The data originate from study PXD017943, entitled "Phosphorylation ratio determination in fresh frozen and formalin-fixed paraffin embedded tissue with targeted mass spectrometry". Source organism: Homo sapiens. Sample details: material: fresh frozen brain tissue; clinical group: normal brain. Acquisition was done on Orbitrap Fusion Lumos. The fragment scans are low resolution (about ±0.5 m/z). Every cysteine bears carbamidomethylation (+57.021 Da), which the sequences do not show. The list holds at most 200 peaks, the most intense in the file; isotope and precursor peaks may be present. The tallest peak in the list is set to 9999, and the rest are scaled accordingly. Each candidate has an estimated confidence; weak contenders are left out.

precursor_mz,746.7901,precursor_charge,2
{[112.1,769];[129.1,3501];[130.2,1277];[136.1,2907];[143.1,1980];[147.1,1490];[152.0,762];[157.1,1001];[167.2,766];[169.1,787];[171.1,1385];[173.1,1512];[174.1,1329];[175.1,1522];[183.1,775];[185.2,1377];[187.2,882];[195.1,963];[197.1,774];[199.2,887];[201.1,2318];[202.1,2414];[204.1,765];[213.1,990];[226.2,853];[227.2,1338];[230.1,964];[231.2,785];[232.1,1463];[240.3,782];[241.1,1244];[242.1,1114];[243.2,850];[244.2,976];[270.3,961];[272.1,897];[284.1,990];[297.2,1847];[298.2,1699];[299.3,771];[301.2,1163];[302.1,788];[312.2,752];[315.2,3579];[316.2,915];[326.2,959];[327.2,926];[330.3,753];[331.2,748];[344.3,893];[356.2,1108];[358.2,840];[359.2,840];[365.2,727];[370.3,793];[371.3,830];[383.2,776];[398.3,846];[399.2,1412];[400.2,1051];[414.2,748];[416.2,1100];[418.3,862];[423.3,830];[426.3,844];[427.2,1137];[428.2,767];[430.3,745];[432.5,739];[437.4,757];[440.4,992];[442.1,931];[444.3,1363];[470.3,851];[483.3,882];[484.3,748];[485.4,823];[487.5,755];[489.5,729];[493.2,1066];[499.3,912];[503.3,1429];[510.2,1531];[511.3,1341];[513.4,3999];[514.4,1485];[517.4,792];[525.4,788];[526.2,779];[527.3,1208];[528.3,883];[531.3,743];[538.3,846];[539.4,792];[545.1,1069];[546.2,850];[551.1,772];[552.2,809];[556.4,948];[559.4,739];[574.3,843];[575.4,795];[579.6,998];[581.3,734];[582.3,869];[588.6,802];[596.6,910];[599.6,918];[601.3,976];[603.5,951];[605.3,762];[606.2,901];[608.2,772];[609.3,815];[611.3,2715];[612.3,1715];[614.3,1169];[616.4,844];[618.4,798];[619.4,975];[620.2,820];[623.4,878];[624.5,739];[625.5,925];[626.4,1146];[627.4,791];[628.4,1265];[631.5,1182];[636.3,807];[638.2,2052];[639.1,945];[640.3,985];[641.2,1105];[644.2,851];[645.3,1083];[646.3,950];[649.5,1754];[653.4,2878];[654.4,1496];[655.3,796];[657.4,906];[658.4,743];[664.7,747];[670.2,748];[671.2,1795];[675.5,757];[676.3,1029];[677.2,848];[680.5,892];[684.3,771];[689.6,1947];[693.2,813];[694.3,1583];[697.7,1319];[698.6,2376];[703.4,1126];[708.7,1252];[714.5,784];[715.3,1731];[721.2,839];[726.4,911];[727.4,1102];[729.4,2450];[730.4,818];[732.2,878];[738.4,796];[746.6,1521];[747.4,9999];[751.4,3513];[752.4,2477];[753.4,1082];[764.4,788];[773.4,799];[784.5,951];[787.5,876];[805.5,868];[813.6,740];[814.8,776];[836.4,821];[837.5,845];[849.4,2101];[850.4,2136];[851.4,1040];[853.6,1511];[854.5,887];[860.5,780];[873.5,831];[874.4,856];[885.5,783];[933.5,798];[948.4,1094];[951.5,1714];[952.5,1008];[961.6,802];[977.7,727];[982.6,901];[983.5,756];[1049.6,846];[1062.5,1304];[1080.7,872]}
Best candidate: NSLETVGT(ph)PDS(ph)GR
Chance of being right: 95%
Lower-ranked matches: n/a
Modified residues: phosphorylation on T8 and phosphorylation on S11
Chemical formula: C53H91N17O29P2
Calculated mass: 1491.5644 Da
Explained intensity: 18%
Backbone bonds with an ion: 9 of 12
Protein: Synaptotagmin-7 (SYT7, O43581)
Protein's organism: Homo sapiens
Order not shown by the fragments: N1-S2, G7-T8, P9-D10
Annotation: 175.1 y1, 232.1 y2, 399.2 y3, 611.3 y5, 849.4 y7, 948.4 y8, 202.1 b2, 315.2 b3, 444.3 b4, 301.2 y3-H3PO4, 513.4 y5-H3PO4, 694.3 y6-H3PO4, 751.4 y7-H3PO4, 850.4 y8-H3PO4, 951.5 y9-H3PO4, 297.2 b3-H2O, 426.3 b4-H2O, 427.2 b4-NH3, 527.3 b5-H2O, 784.5 b8-H3PO4, 416.2 y4-H3PO4 or a4, 697.7 prec-H3PO4 2+, 851.4 y8-H3PO4 isotope, 952.5 y9-H3PO4 isotope